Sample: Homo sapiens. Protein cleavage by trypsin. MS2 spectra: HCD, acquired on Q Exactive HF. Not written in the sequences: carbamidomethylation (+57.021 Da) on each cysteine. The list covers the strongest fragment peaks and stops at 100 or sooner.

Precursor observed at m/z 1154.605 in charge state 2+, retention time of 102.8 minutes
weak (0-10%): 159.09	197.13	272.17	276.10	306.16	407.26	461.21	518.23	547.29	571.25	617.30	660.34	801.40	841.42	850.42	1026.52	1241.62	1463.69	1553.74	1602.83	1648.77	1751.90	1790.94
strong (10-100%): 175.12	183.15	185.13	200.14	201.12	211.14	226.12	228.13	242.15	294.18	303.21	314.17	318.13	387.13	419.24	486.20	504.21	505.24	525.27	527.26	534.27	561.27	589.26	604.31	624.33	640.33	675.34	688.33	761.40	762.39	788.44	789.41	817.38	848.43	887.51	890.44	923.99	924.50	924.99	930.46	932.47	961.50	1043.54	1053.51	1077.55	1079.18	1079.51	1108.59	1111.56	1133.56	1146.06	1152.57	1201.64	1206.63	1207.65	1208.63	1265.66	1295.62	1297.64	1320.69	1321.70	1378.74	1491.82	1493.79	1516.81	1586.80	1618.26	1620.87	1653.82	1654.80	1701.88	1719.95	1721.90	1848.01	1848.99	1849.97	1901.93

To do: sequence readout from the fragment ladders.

Converting the precursor at m/z 1154.605 (2+) to neutral mass gives 2307.195 Da.

The y-ion series, read from the C-terminus, with a start of 19.018 (water plus a proton):
y1 175.12: +156.10 = R
y2 306.16: +131.04 = M
y3 419.24: +113.08 = L/I
y4 534.27: +115.03 = D
y6 761.40: +227.13 = a gap (could be A + R, or L/I + N, or Q + V, in either order)
y7 890.44: +129.04 = E
y8 1053.51: +163.07 = Y
y9 1152.57: +99.06 = V
y10 1265.66: +113.09 = L/I
y11 1378.74: +113.08 = L/I
y12 1491.82: +113.08 = L/I
y13 1620.87: +129.05 = E
y14 1719.95: +99.08 = V
y 1848.01: +128.06 = a gap (could be Q, or A + G, in either order)
Taking the last y ion from MH+ leaves 460.19 = a gap, not read here

From a start of one proton (1.007), the b ions read from the N-terminal end:
b2 185.13: +184.12 = a gap (could be A + L/I, in either order)
b3 314.17: +129.04 = E
b4 461.21: +147.04 = M(+15.99)
b5 518.23: +57.02 = G
b6 589.26: +71.03 = A
b7 688.33: +99.07 = V
b8 817.38: +129.05 = E
b9 930.46: +113.08 = L/I
b10 1043.54: +113.08 = L/I

The steps fix [gap 184.12]EM[Oxidation]GAVELLLVYE[gap 227.13]DLMR, where a mass stands for residues that they leave open. I and L are not distinguished.

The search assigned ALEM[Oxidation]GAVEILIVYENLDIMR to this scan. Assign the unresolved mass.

AL weighs 184.121, for the gap of 184.12.
NL weighs 227.127, for the gap of 227.13.
The whole peptide comes to 2307.185 Da, against 2307.195 measured.

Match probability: 0.99
Fragment assignments:
y9	1152.57
y11	1378.74
y13	1620.87
y10	1265.66
y8	1053.51
y12	1491.82
y14	1719.95
y1	175.12
y3	419.24
y16	1848.01
b8	817.38
b9	930.46
y7	890.44
b6	589.26
y6	761.40
b7	688.33
b6-CH4SO	525.27
y16^2+	924.50
b10	1043.54
int. NL-CO	200.14
b3	314.17
b2	185.13
int. NL	228.13
y10-H2O^2+	624.33
a6	561.27
y4	534.27
b5	518.23
y13-H2O	1602.83
a7	660.34
y15	1790.94
b6-H2O	571.25
int. M[Oxidation]GA	276.10
y2	306.16
b4	461.21